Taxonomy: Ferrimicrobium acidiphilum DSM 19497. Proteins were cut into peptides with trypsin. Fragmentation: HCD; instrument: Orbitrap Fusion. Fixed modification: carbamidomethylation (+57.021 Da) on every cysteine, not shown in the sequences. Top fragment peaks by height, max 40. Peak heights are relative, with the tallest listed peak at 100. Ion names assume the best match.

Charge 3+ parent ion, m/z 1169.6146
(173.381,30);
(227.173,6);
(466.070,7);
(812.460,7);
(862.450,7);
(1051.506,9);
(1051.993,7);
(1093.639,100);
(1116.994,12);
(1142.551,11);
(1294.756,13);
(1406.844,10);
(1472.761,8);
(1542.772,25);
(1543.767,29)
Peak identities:
812.460 → y8
1093.639 → y11 +PAL
1406.844 → y14 +ISL
1542.772 → b14
1142.551 → b21-17^2+
1543.767 → b14 13C
Match: SAGLLVEQFHPEYAPGQFEISLPALAPLAAVDR (0.60)
Measured neutral mass: 3505.822 Da